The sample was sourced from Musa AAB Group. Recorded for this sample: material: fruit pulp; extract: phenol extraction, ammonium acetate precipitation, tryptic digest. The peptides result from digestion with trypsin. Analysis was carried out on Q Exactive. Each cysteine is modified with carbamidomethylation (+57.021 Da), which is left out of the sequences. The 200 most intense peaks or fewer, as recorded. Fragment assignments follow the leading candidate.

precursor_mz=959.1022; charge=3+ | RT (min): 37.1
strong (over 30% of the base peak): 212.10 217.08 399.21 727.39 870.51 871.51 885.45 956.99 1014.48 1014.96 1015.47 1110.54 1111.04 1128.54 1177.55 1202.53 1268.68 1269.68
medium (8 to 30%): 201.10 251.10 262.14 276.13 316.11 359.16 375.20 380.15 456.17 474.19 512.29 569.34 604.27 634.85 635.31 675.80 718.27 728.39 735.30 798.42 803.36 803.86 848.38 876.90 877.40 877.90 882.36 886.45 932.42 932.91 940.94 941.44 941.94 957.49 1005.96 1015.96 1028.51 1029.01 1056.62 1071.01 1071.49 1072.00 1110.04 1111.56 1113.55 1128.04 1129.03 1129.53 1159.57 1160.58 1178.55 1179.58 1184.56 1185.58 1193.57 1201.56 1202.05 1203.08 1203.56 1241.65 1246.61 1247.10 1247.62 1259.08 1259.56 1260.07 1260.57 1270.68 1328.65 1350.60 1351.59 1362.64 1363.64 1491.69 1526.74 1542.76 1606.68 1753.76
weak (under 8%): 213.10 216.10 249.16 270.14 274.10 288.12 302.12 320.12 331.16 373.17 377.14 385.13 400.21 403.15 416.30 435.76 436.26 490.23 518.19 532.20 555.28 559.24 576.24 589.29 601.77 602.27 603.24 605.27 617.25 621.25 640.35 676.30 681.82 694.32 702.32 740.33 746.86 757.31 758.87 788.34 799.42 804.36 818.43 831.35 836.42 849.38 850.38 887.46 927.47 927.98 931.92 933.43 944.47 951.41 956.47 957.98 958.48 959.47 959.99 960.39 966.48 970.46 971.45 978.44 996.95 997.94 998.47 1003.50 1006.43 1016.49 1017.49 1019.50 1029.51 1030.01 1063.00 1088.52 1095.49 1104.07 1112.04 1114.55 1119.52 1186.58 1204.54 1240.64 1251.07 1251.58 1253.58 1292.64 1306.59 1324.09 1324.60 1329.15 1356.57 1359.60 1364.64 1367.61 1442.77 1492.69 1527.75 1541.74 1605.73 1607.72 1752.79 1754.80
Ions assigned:
399.21	y3
512.29	y4
640.35	y5
727.39	y6
798.42	y7
885.45	y8
1177.55	y10
589.29	y10(2+)
1362.64	y12
681.82	y12(2+)
1491.69	y13
1605.73	y14
803.36	y14(2+)
1752.79	y15
876.90	y15(2+)
940.94	y16(2+)
1071.01	y18(2+)
1128.04	y19(2+)
1201.56	y20(2+)
1259.08	y21(2+)
359.16	b4
474.19	b5
621.25	b6
735.30	b7
848.38	b8
1159.57	y10-18
931.92	y16-18(2+)
932.42	y16-17(2+)
1005.96	y17-17(2+)
1119.52	y19-17(2+)
1350.60	y23-17(2+)
212.10	b3-18
456.17	b5-18
603.24	b6-18
718.27	b7-17
831.35	b8-17
1367.61	b12-17
331.16	a4
288.12	int SAE
316.11	int AED
375.20	int FNL
377.14	int DFN
380.15	int YES
403.15	int SAED
490.23	int DFNL
400.21	y3 13C
728.39	y6 13C
799.42	y7 13C
803.86	y14(2+) 13C
804.36	y14(2+) 13C2
849.38	b8 13C
850.38	b8 13C2
877.40	y15(2+) 13C
877.90	y15(2+) 13C2
886.45	y8 13C
941.44	y16(2+) 13C
941.94	y16(2+) 13C2
1128.54	y19(2+) 13C
1178.55	y10 13C
1363.64	y12 13C
1364.64	y12 13C2
1492.69	y13 13C
Peptide call: ASAEDFNLFQFNEGQYESASQLHSR
Confidence: 99%
Mods: none
Intensity explained: 35%
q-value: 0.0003
Source protein: Alpha-1,4 glucan phosphorylase (GSMUA_181950.1, A0A804JP58)
Neutral mass: 2874.285 Da